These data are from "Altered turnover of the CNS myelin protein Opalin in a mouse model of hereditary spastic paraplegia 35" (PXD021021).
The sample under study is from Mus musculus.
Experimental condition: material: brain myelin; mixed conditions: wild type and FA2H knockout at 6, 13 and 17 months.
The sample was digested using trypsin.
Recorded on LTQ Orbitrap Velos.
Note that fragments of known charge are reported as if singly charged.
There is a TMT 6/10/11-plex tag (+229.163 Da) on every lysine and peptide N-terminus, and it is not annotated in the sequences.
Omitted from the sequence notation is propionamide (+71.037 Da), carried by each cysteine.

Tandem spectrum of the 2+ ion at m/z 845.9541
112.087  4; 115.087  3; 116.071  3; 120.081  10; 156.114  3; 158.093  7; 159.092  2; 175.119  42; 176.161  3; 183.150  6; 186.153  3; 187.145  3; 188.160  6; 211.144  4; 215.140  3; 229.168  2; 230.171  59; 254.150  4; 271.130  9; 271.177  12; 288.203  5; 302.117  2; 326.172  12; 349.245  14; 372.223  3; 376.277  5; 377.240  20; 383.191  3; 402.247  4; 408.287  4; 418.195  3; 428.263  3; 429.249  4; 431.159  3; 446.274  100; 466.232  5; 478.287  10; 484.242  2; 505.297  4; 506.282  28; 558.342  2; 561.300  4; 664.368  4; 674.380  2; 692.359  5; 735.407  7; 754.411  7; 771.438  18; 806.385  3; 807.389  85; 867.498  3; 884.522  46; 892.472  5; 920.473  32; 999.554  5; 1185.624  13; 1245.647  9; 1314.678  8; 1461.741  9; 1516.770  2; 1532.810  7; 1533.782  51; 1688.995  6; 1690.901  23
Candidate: FEWDLPLDGTLR
Reliability: almost certain, 99%
Precursor error: +0.4 ppm
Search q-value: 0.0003
Source protein: Extended synaptotagmin-1 (Esyt1, Q3U7R1)
Species: Mus musculus
Neutral mass: 1689.894 Da
Order taken from the database: G9-T10
Annotated peaks: 175.119 [y1], 288.203 [y2], 446.274 [y4], 561.300 [y5], 674.380 [y6], 771.438 [y7], 884.522 [y8], 999.554 [y9], 1185.624 [y10], 1314.678 [y11], 377.240 [b1], 506.282 [b2], 692.359 [b3], 807.389 [b4], 920.473 [b5], 1245.647 [b8], 158.093 [y1-NH3], 271.177 [y2-NH3], 372.223 [y3-NH3], 428.263 [y4-H2O], 429.249 [y4-NH3], 754.411 [y7-NH3], 867.498 [y8-NH3], 349.245 [a1], 478.287 [a2], 664.368 [a3], 1690.901 [precursor], 183.150 [int(LP-CO)], 187.145 [int(TL-CO)], 211.144 [int(LP)], 215.140 [int(TL)], 302.117 [int(WD)], 326.172 [int(DLP)], 383.191 [int(PLDG)], 431.159 [int(EWD)], 484.242 [int(PLDGT)], 112.087 [imm R-NH3], 120.081 [imm F], 159.092 [imm W], 230.171 [cleaved tag]